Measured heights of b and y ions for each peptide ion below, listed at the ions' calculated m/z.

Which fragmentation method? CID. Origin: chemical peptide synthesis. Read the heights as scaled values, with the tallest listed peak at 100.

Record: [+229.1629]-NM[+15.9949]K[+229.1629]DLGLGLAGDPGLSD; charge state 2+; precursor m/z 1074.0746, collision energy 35
BEGIN PEAKS
[1659.914, 15] b12,
[1487.866, 3] b10,
[1416.828, 3] b9,
[1303.744, 1] b8,
[1246.723, 3] b7,
[1184.616, 4] y13,
[1133.639, 1] b6,
[1014.510, 1] y11,
[1007.556, 6] b16^2+,
[963.533, 16] b4,
[907.498, 5] b14^2+,
[902.472, 1] y16^2+,
[901.426, 4] y10,
[878.987, 1] b13^2+,
[844.405, 2] y9,
[830.461, 100] b12^2+,
[772.947, 2] b11^2+,
[744.436, 3] b10^2+,
[731.321, 2] y8,
[708.918, 4] b9^2+,
[660.284, 1] y7,
[652.376, 2] b8^2+,
[603.262, 1] y6,
[488.235, 18] y5
END PEAKS

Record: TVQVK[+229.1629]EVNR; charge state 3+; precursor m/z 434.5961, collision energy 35
BEGIN PEAKS
[600.867, 1] y8^2+,
[564.335, 15] b8^2+,
[551.333, 100] y7^2+,
[517.273, 15] y4,
[507.313, 15] b7^2+,
[487.303, 30] y6^2+,
[457.779, 7] b6^2+,
[428.250, 35] b4,
[393.258, 18] b5^2+,
[388.230, 8] y3,
[329.182, 8] b3,
[289.162, 10] y2,
[259.140, 2] y4^2+,
[201.123, 16] b2,
[175.119, 13] y1
END PEAKS

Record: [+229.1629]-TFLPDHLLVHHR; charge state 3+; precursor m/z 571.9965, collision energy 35
BEGIN PEAKS
[1265.745, 2] b9,
[1123.612, 1] y9,
[940.509, 9] b6,
[911.532, 2] y7,
[803.450, 64] b5,
[774.473, 25] y6,
[770.435, 34] b11^2+,
[701.906, 20] b10^2+,
[692.386, 9] y11^2+,
[688.423, 10] b4,
[661.389, 87] y5,
[633.376, 25] b9^2+,
[618.852, 4] y10^2+,
[591.370, 29] b3,
[583.842, 32] b8^2+,
[562.310, 36] y9^2+,
[548.305, 56] y4,
[527.300, 55] b7^2+,
[513.783, 27] y8^2+,
[478.286, 10] b2,
[470.758, 89] b6^2+,
[456.270, 100] y7^2+,
[449.237, 32] y3,
[387.740, 13] y6^2+,
[331.218, 5] b1,
[312.178, 11] y2,
[274.656, 1] y4^2+,
[225.122, 3] y3^2+,
[175.119, 9] y1
END PEAKS

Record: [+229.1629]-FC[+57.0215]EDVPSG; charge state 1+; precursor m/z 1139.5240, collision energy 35
BEGIN PEAKS
[1064.492, 5] b7,
[977.460, 3] b6,
[880.407, 84] b5,
[781.339, 100] b4,
[666.312, 5] b3,
[537.269, 2] b2,
[377.239, 1] b1
END PEAKS

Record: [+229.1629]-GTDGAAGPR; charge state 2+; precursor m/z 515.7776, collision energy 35
BEGIN PEAKS
[856.436, 5] b8,
[759.383, 23] b7,
[744.363, 4] y8,
[702.362, 22] b6,
[643.316, 2] y7,
[631.325, 13] b5,
[560.288, 2] b4,
[528.289, 85] y6,
[503.266, 100] b3,
[471.267, 1] y5,
[400.230, 3] y4,
[388.239, 5] b2,
[329.193, 3] y3,
[287.192, 2] b1,
[272.172, 2] y2,
[264.648, 1] y6^2+,
[175.119, 5] y1
END PEAKS

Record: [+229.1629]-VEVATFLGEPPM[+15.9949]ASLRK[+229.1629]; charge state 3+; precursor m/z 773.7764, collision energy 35
BEGIN PEAKS
[1273.714, 6] y9,
[1272.704, 11] b10,
[1175.651, 50] b9,
[1144.671, 6] y8,
[1046.608, 6] b8,
[996.045, 11] y16^2+,
[989.587, 11] b7,
[881.990, 11] y14^2+,
[876.503, 11] b6,
[846.471, 6] y13^2+,
[729.434, 11] b5,
[722.413, 6] y11^2+,
[645.461, 6] y3,
[628.387, 11] b4,
[572.839, 100] y8^2+,
[557.350, 6] b3,
[532.377, 11] y2,
[458.281, 11] b2
END PEAKS

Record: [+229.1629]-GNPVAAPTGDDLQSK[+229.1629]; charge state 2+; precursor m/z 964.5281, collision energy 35
BEGIN PEAKS
[1641.865, 1] y14,
[1552.781, 2] b14,
[1527.822, 21] y13,
[1465.748, 7] b13,
[1430.769, 2] y12,
[1337.690, 3] b12,
[1331.700, 29] y11,
[1260.663, 35] y10,
[1224.606, 25] b11,
[1189.626, 100] y9,
[1109.579, 19] b10,
[1092.573, 5] y8,
[994.552, 1] b9,
[991.526, 7] y7,
[937.530, 4] b8,
[934.504, 3] y6,
[819.477, 28] y5,
[764.414, 2] y13^2+,
[739.430, 58] b6,
[704.450, 32] y4,
[668.393, 52] b5,
[597.356, 28] b4,
[595.317, 2] y9^2+,
[591.366, 5] y3,
[498.287, 9] b3,
[463.308, 9] y2,
[401.235, 19] b2,
[376.276, 4] y1,
[287.192, 2] b1
END PEAKS

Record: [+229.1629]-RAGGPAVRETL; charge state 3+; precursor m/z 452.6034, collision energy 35
BEGIN PEAKS
[970.532, 5] y10,
[899.495, 7] y9,
[842.473, 7] y8,
[838.510, 2] b7,
[785.452, 50] y7,
[739.441, 5] b6,
[688.399, 64] y6,
[617.362, 80] y5,
[612.854, 11] b10^2+,
[571.351, 9] b4,
[518.293, 41] y4,
[514.330, 5] b3,
[497.809, 41] b8^2+,
[421.740, 7] y8^2+,
[419.758, 75] b7^2+,
[393.229, 100] y7^2+,
[386.271, 7] b1,
[370.224, 57] b6^2+,
[362.192, 7] y3,
[344.703, 11] y6^2+,
[334.706, 11] b5^2+,
[309.184, 2] y5^2+,
[286.179, 55] b4^2+,
[257.669, 7] b3^2+,
[233.150, 16] y2,
[229.158, 7] b2^2+,
[193.639, 16] b1^2+,
[132.102, 7] y1
END PEAKS

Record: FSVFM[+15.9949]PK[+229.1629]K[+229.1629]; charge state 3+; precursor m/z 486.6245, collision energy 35
BEGIN PEAKS
[655.899, 3] y7^2+,
[628.280, 8] b5,
[612.383, 19] y6^2+,
[562.849, 36] y5^2+,
[541.799, 2] b7^2+,
[481.245, 2] b4,
[415.797, 100] y3^2+,
[376.276, 18] y1,
[367.270, 2] y2^2+,
[334.176, 2] b3,
[235.108, 3] b2
END PEAKS

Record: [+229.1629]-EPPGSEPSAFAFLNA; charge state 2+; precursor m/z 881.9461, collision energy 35
BEGIN PEAKS
[1559.794, 12] b13,
[1446.710, 14] b12,
[1404.679, 19] y14,
[1299.642, 33] b11,
[1228.605, 53] b10,
[1081.536, 40] b9,
[1066.520, 5] y10,
[1010.499, 9] b8,
[937.478, 35] y9,
[923.467, 5] b7,
[840.425, 5] y8,
[826.414, 100] b6,
[753.393, 7] y7,
[697.372, 14] b5,
[682.356, 23] y6,
[610.340, 2] b4,
[535.287, 19] y5,
[464.250, 9] y4,
[456.266, 7] b2,
[359.213, 42] b1,
[317.182, 5] y3
END PEAKS

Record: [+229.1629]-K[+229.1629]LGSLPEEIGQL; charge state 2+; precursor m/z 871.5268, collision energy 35
BEGIN PEAKS
[1482.893, 4] b10,
[1425.872, 5] b9,
[1312.788, 9] b8,
[1183.745, 5] b7,
[1155.626, 2] y11,
[957.650, 42] b5,
[898.488, 2] y8,
[844.566, 10] b4,
[805.980, 100] b11^2+,
[785.404, 20] y7,
[757.534, 3] b3,
[741.950, 31] b10^2+,
[713.440, 70] b9^2+,
[700.512, 5] b2,
[656.897, 66] b8^2+,
[592.376, 18] b7^2+,
[587.428, 7] b1,
[559.309, 1] y5,
[527.855, 1] b6^2+,
[430.266, 1] y4
END PEAKS

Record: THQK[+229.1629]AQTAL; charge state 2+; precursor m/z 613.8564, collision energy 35
BEGIN PEAKS
[988.599, 21] y7,
[923.526, 3] b6,
[860.540, 12] y6,
[795.467, 11] b5,
[724.430, 10] b4,
[563.333, 10] y8^2+,
[548.309, 100] b8^2+,
[512.790, 53] b7^2+,
[494.803, 5] y7^2+,
[462.267, 24] b6^2+,
[432.245, 3] y4,
[398.237, 3] b5^2+,
[367.172, 6] b3,
[362.719, 2] b4^2+,
[304.187, 2] y3,
[239.114, 14] b2
END PEAKS

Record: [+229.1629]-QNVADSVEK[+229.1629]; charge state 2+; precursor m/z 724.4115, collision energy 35
BEGIN PEAKS
[1090.594, 24] y8,
[1072.547, 20] b8,
[976.551, 9] y7,
[943.505, 8] b7,
[877.483, 28] y6,
[844.436, 7] b6,
[806.446, 15] y5,
[757.404, 86] b5,
[691.419, 100] y4,
[642.377, 13] b4,
[604.387, 6] y3,
[571.340, 19] b3,
[505.318, 13] y2,
[472.272, 13] b2,
[376.276, 23] y1,
[358.229, 11] b1
END PEAKS